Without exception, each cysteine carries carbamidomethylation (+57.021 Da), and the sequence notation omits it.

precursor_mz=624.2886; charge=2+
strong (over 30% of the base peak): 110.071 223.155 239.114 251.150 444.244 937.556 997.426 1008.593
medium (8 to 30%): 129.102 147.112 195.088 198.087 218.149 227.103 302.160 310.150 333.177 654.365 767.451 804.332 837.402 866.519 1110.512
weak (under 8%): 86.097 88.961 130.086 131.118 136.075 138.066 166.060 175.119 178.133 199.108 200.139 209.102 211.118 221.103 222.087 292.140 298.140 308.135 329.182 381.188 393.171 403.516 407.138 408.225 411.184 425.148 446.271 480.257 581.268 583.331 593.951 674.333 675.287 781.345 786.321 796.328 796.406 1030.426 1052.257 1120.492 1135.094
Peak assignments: 147.112 [y1+] | 218.149 [y2+] | 444.244 [y4+] | 674.333 [y6+] | 837.402 [y7+] | 997.426 [y8+] | 1110.512 [y9+] | 251.150 [b2+] | 411.184 [b3+] | 675.287 [b5+] | 804.332 [b6+] | 1030.426 [b8+] | 129.102 [y1-H2O+] | 130.086 [y1-NH3+] | 200.139 [y2-H2O+] | 329.182 [y3-H2O+] | 393.171 [b3-H2O+] | 786.321 [b6-H2O+] | 223.155 [a2+] | 199.108 [internal EP-CO] | 227.103 [internal EP] | 298.140 [internal PEA] | 407.138 [internal CYT-H2O] | 425.148 [internal CYT] | 86.097 [immonium L/I] | 110.071 [immonium H] | 136.075 [immonium Y]
Likeliest peptide: HLCYTEPEAK (very high, 99%)
Modified residues: only the fixed ones
Elemental formula: C54H82N14O18S
Calculated monoisotopic mass: 1246.5652 Da
Share of listed intensity explained: 46%
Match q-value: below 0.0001
Source protein: HEAT repeat protein (G4LVD2)
Taxon: Schistosoma mansoni
Further peaks fit a co-eluting peptide: THAAVIAHTVAR (2+), giving 175.119 [y1+] | 239.114 [b2+] | 310.150 [b3+] | 381.188 [b4+] | 446.271 [y4+] | 480.257 [b5+] | 583.331 [y5+] | 654.365 [y6+] | 767.451 [y7+] | 866.519 [y8+] | 937.556 [y9+] | 1008.593 [y10+]

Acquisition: The origin of the sample is Schistosoma mansoni. Sample details: material: esophageal fragment of adult worm; time: adult, 45 days after mouse infection. Peptides were generated by digestion with trypsin. Data acquired on Q Exactive HF.